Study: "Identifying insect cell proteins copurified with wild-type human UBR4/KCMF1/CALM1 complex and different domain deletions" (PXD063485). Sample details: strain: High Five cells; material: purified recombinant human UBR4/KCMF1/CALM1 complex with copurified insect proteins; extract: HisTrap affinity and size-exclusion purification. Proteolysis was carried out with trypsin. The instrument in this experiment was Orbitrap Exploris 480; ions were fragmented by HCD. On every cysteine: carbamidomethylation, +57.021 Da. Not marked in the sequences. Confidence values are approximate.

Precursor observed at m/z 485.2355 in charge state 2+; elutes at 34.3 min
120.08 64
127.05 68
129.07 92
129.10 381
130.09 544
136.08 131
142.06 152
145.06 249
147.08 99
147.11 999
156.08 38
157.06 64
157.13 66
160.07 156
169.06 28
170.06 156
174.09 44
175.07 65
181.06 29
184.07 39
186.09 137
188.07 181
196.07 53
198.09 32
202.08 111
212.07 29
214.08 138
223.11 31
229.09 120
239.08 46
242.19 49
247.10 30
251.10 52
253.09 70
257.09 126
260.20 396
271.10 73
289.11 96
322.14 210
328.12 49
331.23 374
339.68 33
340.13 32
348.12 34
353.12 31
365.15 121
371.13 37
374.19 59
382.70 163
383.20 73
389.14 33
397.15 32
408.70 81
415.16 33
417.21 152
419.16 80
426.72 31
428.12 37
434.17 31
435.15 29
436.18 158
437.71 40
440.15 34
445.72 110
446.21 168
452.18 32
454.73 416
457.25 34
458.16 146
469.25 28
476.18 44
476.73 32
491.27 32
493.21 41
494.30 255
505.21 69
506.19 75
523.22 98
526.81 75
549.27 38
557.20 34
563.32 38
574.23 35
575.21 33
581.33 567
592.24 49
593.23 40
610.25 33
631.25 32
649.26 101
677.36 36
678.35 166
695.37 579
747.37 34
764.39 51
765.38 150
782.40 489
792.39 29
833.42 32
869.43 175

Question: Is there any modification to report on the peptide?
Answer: Yes, it has carbamylation on the N-terminus.

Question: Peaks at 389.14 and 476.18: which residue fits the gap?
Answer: The gap is 87.04, which matches serine (S), residue mass 87.03.

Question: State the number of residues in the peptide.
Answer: Peptide length = 9 residues.

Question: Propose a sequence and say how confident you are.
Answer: [+43.0058]-GSSNSYAIK, probability 0.90

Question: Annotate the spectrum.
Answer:
* 147.11 = y1
* 260.20 = y2
* 331.23 = y3
* 494.30 = y4
* 581.33 = y5
* 695.37 = y6
* 782.40 = y7
* 869.43 = y8
* 188.07 = b2
* 389.14 = b4
* 476.18 = b5
* 129.10 = y1-H2O
* 130.09 = y1-NH3
* 242.19 = y2-H2O
* 563.32 = y5-H2O
* 677.36 = y6-H2O
* 678.35 = y6-NH3
* 764.39 = y7-H2O
* 765.38 = y7-NH3
* 382.70 = y7-H2O++
* 170.06 = b2-H2O
* 257.09 = b3-H2O
* 371.13 = b4-H2O
* 458.16 = b5-H2O
* 160.07 = a2
* 247.10 = a3
* 147.08 = internal SS-CO
* 157.06 = internal SS-H2O
* 174.09 = internal SN-CO
* 175.07 = internal SS
* 184.07 = internal SN-H2O
* 202.08 = internal SN
* 223.11 = internal SY-CO
* 251.10 = internal SY
* 271.10 = internal SSN-H2O
* 289.11 = internal SSN
* 322.14 = internal SYA
* 365.15 = internal NSY
* 436.18 = internal NSYA
* 452.18 = internal SNSY
* 136.08 = immonium Y